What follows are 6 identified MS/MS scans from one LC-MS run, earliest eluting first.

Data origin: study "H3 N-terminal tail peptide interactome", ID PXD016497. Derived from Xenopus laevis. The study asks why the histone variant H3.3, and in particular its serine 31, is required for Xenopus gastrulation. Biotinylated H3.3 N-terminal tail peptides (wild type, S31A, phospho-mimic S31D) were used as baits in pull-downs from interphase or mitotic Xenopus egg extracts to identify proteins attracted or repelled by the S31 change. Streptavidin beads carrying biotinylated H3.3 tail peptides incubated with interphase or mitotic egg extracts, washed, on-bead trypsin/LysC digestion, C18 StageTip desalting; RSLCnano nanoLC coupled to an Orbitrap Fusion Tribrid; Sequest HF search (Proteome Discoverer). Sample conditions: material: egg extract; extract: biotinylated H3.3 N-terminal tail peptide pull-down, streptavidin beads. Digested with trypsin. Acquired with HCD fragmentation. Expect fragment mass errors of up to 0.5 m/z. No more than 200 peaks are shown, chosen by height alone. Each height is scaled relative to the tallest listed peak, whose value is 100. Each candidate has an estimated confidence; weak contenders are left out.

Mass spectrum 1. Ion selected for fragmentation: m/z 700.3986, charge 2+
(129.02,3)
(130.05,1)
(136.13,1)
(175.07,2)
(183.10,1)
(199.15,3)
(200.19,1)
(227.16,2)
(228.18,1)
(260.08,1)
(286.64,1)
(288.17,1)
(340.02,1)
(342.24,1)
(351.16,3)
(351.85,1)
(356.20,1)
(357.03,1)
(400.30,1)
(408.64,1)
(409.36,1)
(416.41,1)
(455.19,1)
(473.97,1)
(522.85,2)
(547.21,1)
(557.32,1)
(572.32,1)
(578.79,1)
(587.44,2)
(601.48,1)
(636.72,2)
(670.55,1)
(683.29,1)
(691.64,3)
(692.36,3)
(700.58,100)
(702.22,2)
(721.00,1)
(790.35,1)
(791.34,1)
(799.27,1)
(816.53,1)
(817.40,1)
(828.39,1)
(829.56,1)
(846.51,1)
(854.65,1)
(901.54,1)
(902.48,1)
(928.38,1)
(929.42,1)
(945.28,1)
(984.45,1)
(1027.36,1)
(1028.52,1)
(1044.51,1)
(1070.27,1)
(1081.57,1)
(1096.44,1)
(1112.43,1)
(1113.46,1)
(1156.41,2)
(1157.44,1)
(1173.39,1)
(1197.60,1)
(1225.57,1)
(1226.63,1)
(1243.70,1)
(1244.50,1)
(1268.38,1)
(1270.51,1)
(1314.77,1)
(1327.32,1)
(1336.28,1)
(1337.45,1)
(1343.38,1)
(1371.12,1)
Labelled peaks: 175.07 (y1); 199.15 (a2); 227.16 (b2); 288.17 (y2); 351.16 (y5^2+); 356.20 (b3); 408.64 (y6^2+); 455.19 (b4); 522.85 (y8^2+); 572.32 (y4); 587.44 (y9^2+); 691.64 (precursor-H2O^2+); 692.36 (precursor-NH3^2+); 816.53 (y6); 828.39 (b7); 984.45 (b8); 1044.51 (y8); 1112.43 (b9); 1197.60 (a10); 1225.57 (b10)
Rank 1: LIEVEDERKLR
Estimated probability: 0.99
Modifications: none; Theoretical neutral mass: 1398.7831 Da; Explained intensity: 17%; Cleavages seen: 9 of 10

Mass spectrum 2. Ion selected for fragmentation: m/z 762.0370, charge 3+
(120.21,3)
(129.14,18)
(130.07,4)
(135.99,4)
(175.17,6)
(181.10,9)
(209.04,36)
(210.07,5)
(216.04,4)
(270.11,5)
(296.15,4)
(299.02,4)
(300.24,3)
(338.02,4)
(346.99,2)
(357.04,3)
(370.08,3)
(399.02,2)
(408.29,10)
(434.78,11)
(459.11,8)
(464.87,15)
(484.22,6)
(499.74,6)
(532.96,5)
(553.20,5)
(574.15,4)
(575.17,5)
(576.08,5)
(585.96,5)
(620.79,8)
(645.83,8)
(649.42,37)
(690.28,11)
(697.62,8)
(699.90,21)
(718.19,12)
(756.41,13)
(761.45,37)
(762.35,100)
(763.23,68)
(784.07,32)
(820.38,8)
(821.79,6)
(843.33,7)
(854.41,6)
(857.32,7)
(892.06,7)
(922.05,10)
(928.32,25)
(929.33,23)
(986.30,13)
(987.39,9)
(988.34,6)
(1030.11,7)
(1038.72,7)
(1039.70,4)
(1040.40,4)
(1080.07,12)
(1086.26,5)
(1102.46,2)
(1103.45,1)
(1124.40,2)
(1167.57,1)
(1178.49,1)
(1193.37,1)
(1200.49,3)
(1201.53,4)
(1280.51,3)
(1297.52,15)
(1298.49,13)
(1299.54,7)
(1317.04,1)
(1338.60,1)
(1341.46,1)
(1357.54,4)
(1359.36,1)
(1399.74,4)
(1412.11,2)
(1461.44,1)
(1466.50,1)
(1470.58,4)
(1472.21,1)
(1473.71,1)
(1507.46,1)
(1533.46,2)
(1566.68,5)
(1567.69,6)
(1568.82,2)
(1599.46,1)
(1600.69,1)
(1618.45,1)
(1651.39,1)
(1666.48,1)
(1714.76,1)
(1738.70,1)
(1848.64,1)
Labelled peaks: 209.04 (b2); 296.15 (b3); 408.29 (b8^2+); 459.11 (y4); 464.87 (y8^2+); 484.22 (b5); 553.20 (b6-H2O); 574.15 (y5); 649.42 (y12^2+); 699.90 (y13^2+); 718.19 (b7); 784.07 (y15^2+); 857.32 (y16^2+); 892.06 (y17-H2O^2+); 928.32 (y8); 986.30 (y19-NH3^2+ or y19-H2O^2+); 1038.72 (y20^2+); 1200.49 (y11); 1280.51 (y12-NH3); 1297.52 (y12); 1298.49 (y12 M+1); 1338.60 (b14-H2O); 1566.68 (y15); 1567.69 (y15 M+1)
Rank 1: HASSTSFPATPNSAPKEDLNGR
Estimated probability: 0.99
Modifications: none; Theoretical neutral mass: 2283.0880 Da; Explained intensity: 36%; Cleavages seen: 12 of 21

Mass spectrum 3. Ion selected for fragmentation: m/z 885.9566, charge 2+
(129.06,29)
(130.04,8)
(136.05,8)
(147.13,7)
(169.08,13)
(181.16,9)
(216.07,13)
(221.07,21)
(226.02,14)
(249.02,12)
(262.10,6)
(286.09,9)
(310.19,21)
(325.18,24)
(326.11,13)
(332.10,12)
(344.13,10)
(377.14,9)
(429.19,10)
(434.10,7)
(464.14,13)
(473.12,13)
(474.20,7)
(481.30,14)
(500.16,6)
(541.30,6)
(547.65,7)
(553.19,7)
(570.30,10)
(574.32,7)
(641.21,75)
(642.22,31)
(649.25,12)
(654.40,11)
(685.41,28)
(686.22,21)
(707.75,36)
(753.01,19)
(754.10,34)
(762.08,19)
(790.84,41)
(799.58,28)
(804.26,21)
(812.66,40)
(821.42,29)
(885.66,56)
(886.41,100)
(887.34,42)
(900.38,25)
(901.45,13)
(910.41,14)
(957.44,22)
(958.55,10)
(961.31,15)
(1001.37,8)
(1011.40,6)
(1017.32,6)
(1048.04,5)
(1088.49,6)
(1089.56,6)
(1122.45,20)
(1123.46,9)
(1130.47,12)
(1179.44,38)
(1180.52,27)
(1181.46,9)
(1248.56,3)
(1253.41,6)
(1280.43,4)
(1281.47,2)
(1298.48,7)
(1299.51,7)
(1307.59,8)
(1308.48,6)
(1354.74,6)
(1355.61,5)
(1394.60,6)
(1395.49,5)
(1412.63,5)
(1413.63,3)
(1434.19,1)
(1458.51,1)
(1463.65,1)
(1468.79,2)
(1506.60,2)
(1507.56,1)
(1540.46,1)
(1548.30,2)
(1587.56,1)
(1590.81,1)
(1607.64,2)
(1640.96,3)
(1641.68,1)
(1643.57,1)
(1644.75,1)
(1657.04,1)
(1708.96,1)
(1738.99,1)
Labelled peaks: 129.06 (y1-H2O); 136.05 (imm(Y)); 147.13 (y1); 221.07 (a2); 249.02 (b2); 310.19 (y2); 377.14 (b3); 464.14 (b4); 473.12 (y3); 574.32 (b5-H2O); 641.21 (y5); 642.22 (y5 M+1); 649.25 (b6); 654.40 (y12^2+); 762.08 (y14^2+); 900.38 (b9-H2O); 901.45 (b9-H2O M+1); 910.41 (y8); 1017.32 (b10); 1122.45 (y10); 1123.46 (y10 M+1); 1130.47 (b11); 1179.44 (y11); 1180.52 (y11 M+1); 1280.43 (b13-H2O); 1298.48 (b13); 1299.51 (b13 M+1); 1307.59 (y12); 1308.48 (y12 M+1); 1394.60 (y13); 1395.49 (y13 M+1); 1607.64 (b15-NH3)
Rank 1: TFQSKGPDGVLPAYYK
Estimated probability: 0.99
Modifications: none; Theoretical neutral mass: 1769.8988 Da; Explained intensity: 37%; Cleavages seen: 11 of 15; Protein: Biotin--protein ligase (hlcs.L, A0A1L8HCG6); Protein's organism: Xenopus laevis

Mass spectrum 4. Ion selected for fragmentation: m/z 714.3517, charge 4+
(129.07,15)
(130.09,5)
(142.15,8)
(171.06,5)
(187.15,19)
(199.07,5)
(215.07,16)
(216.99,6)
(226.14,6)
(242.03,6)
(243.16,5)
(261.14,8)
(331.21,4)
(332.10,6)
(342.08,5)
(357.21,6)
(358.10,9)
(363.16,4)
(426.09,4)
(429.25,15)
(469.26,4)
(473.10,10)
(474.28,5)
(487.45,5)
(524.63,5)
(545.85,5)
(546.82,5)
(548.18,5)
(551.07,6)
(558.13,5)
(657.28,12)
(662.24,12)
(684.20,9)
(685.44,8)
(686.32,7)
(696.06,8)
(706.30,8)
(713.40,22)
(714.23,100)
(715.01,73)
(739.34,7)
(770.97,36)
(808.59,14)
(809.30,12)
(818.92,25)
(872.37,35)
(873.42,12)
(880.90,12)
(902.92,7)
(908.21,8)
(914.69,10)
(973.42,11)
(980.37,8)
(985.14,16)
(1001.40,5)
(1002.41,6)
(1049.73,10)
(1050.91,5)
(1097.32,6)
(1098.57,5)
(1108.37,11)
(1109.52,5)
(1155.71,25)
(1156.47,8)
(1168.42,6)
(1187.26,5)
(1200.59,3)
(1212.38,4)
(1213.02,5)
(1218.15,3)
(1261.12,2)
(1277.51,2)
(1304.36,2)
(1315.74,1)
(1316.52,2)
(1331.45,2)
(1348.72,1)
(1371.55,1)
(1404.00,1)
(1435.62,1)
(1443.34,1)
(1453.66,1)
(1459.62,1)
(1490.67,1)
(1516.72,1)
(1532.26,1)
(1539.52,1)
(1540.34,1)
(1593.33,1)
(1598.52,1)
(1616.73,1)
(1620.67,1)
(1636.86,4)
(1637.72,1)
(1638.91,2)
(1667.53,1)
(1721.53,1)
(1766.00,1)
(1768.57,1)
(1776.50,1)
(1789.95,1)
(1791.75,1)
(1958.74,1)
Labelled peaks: 129.07 (y1-H2O); 187.15 (a2); 215.07 (b2); 657.28 (y18^3+); 739.34 (b7-H2O); 818.92 (y15^2+); 880.90 (y24^3+); 914.69 (y25^3+); 980.37 (y8); 985.14 (y18^2+); 1002.41 (b19^2+); 1049.73 (y19^2+); 1108.37 (y9); 1109.52 (y9 M+1); 1155.71 (y21^2+); 1200.59 (b11-H2O); 1213.02 (y22^2+); 1277.51 (y23^2+); 1315.74 (b12); 1348.72 (y12-NH3); 1371.55 (y25^2+); 1636.86 (y15); 1637.72 (y15 M+1)
Rank 1: ITSENPDEGFKPSSGTVQELNFRSSK
Estimated probability: 0.90
Modifications: none; Theoretical neutral mass: 2853.3781 Da; Explained intensity: 26%; Cleavages seen: 12 of 25

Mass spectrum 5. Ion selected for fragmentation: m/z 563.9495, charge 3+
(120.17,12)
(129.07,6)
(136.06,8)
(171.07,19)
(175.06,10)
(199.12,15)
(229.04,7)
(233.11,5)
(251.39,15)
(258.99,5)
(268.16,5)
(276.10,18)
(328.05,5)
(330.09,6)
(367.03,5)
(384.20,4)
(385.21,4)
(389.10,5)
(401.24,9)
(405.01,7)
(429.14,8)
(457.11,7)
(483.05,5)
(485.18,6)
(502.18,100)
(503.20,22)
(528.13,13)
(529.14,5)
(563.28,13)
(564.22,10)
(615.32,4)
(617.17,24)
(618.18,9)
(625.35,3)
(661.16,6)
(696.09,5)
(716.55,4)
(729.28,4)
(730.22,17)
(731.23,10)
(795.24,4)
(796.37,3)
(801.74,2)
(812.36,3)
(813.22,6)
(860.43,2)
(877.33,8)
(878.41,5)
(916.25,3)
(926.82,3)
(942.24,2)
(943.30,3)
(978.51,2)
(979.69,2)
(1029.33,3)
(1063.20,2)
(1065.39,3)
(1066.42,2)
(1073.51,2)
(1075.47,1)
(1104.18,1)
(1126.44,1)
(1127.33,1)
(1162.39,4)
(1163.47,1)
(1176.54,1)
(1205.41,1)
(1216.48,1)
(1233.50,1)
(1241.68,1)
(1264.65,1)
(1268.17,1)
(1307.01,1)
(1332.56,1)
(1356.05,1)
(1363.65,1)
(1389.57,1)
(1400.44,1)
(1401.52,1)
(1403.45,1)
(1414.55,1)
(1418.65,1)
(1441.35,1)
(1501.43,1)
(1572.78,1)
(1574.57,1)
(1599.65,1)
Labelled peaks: 120.17 (imm(F)); 171.07 (a2); 175.06 (y1); 199.12 (b2); 251.39 (y4^2+); 258.99 (y2-NH3); 276.10 (y2); 328.05 (b3); 405.01 (y3); 429.14 (a4); 457.11 (b4); 485.18 (y4-NH3); 502.18 (y4); 503.20 (y4 M+1); 528.13 (b5); 529.14 (b5 M+1); 617.17 (y5); 618.18 (y5 M+1); 625.35 (b6); 730.22 (y6); 731.23 (y6 M+1); 795.24 (b8-H2O); 813.22 (b8); 877.33 (y7); 878.41 (y7 M+1); 978.51 (y8); 1065.39 (y9); 1066.42 (y9 M+1); 1162.39 (y10); 1163.47 (y10 M+1); 1233.50 (y11); 1414.55 (b13)
Rank 1: VVEEAPSTFLDPETR
Estimated probability: 0.99
Modifications: none; Theoretical neutral mass: 1688.8257 Da; Explained intensity: 70%; Cleavages seen: 13 of 14; Protein: Propionyl-CoA carboxylase alpha chain, mitochondrial (pcca.L, A0A1L8HH71); Protein's organism: Xenopus laevis

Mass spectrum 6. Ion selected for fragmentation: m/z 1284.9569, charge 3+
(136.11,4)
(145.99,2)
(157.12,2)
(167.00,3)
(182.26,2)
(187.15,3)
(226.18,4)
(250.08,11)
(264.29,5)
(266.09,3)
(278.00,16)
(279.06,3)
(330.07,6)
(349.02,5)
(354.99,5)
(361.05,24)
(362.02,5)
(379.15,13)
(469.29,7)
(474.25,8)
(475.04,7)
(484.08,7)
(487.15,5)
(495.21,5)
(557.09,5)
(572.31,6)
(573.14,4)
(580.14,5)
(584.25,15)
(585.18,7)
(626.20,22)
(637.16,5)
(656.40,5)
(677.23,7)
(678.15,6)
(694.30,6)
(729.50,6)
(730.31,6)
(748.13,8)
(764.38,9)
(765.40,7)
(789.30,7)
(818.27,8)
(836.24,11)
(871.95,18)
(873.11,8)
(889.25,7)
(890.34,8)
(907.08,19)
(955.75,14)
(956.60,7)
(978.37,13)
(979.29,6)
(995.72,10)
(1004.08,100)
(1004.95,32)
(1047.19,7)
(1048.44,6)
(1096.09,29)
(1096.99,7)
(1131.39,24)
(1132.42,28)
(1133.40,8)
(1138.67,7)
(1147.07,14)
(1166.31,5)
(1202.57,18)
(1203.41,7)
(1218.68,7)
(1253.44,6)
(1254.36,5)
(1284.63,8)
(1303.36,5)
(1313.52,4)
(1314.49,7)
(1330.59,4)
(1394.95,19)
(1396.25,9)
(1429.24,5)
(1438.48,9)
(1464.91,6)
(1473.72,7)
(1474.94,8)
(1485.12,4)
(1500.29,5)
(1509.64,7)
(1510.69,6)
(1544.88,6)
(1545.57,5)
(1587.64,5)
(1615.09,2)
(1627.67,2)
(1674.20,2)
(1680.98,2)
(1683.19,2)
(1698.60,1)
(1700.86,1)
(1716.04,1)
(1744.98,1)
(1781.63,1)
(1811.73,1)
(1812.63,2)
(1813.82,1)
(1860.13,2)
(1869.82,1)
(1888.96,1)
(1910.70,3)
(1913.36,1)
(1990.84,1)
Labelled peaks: 136.11 (imm(Y)); 250.08 (a2); 278.00 (b2 or y2); 361.05 (b3-H2O); 379.15 (b3); 474.25 (b4-H2O); 626.20 (y5); 677.23 (b6-NH3); 694.30 (b6); 748.13 (b7-NH3); 789.30 (y6); 818.27 (b8-H2O); 836.24 (b8); 889.25 (b9-H2O); 890.34 (y7); 907.08 (y17^2+); 955.75 (y18^2+); 978.37 (b10); 979.29 (b10 M+1); 1004.08 (y19^2+); 1096.09 (y21^2+); 1131.39 (y10); 1202.57 (y11); 1203.41 (y11 M+1); 1313.52 (y12-NH3); 1394.95 (y28^2+); 1438.48 (b31^2+ or y29^2+); 1509.64 (y31^2+); 1544.88 (y32^2+); 1587.64 (y15)
Rank 1: NYTLDSAAAASPSVAAATPSPPPQSAVQAPGSTYPNHMK
Estimated probability: 0.99
Modifications: none; Theoretical neutral mass: 3851.8425 Da; Explained intensity: 50%; Cleavages seen: 16 of 38